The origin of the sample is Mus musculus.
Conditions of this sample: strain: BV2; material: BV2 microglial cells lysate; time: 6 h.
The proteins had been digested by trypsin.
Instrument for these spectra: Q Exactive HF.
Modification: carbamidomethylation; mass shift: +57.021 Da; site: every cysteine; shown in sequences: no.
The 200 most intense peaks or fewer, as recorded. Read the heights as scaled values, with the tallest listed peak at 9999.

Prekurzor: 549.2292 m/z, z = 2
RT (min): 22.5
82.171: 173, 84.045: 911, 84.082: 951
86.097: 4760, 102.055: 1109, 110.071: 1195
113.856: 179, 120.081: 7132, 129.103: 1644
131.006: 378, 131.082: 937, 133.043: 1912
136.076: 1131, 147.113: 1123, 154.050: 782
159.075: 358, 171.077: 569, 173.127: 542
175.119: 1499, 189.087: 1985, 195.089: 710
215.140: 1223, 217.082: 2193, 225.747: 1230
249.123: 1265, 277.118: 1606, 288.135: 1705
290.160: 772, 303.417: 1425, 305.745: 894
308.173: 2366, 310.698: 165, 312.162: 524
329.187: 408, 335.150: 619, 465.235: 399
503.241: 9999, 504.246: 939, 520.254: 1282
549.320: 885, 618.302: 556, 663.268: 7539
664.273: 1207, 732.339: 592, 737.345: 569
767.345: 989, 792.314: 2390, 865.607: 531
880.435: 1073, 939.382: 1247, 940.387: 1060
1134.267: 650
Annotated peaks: y(1) (175.119) | y(2) (335.150) | y(4) (503.241) | y(5) (663.268) | y(6) (792.314) | y(7) (939.382) | b(2) (159.075) | b(3)-H2O (288.135) | a(2) (131.082) | internal TF (249.123) | internal FE (277.118) | E-H2O immonium (84.045) | E immonium (102.055) | F immonium (120.081) | C(cam) immonium (133.043) | y(4) isotope (504.246) | y(5) isotope (664.273) | y(7) isotope (940.387)
Peptide matches:
1) GTFECPACR | near certain, 99%
Mods: only the fixed ones | Intensity explained: 55% | Backbone bonds with an ion: 6 of 8 | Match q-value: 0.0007 | From protein: Homeobox protein Rhox5 (Rhox5, P52651) | Species: Mus musculus | Measured neutral mass: 1096.444 Da | Order not shown by the fragments: G1-T2, P6-A7